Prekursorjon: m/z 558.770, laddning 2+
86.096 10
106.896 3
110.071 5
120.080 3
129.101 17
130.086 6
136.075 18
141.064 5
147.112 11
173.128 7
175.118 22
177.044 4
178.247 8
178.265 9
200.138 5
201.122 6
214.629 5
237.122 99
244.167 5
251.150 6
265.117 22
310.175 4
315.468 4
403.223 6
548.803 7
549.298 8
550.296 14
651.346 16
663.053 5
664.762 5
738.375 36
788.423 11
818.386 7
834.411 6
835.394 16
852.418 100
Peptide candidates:
#1 TYNSTFIDR [confident, 99%]
Mods: none
Monoisotopic mass: 1115.5247 Da
Intensity explained: 70%
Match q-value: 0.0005
Observed mass: 1115.525 Da
Fragment ions: 86.096 = L/I immonium; 120.080 = F immonium; 136.075 = Y immonium; 175.118 = y1; 237.122 = a2; 265.117 = b2; 550.296 = y4; 651.346 = y5; 738.375 = y6; 834.411 = y7-H2O; 835.394 = y7-NH3; 852.418 = y7

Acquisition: Proteins were cut into peptides with trypsin. Which fragmentation method? HCD.